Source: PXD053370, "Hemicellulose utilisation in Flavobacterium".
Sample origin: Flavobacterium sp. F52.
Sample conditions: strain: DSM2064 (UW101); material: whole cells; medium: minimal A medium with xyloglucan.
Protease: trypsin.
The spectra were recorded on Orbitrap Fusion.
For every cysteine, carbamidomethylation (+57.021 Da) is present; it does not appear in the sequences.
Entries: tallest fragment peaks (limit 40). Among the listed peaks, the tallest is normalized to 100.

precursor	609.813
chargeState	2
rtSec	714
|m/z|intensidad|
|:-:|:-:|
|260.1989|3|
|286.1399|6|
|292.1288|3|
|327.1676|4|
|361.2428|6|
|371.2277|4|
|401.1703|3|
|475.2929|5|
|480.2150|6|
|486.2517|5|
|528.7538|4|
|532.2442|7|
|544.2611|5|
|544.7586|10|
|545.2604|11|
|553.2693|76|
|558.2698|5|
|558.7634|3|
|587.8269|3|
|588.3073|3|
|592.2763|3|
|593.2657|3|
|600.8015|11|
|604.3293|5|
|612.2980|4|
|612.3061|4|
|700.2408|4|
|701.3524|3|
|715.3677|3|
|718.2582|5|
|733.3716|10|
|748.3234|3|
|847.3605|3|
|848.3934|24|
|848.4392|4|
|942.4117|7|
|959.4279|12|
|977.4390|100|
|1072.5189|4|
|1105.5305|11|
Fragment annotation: y(2) 260.1989 | y(3) 361.2428 | b(3) 371.2277 | y(4) 475.2929 | b(8)++ 480.2150 | b(4) 486.2517 | y(9)-H2O++ 544.2611 | y(9)-NH3++ 544.7586 | y(9)-NH3++ isotope 545.2604 | y(9)++ 553.2693 | p-H2O++ 600.8015 | y(5) 604.3293 | y(6)-H2O 715.3677 | y(6) 733.3716 | y(7) 848.3934 | b(8)-NH3 942.4117 | b(8) 959.4279 | y(8) 977.4390 | b(9) 1072.5189 | y(9) 1105.5305
Best hit: IKEDEENTLK (confidence 99%)
PTMs: none | Chemical formula: C51H87N13O21 | Calculated monoisotopic mass: 1217.6139 Da | Share of listed intensity explained: 81% | Bonds covered: 9 of 9 | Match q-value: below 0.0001 | Order not shown by the fragments: none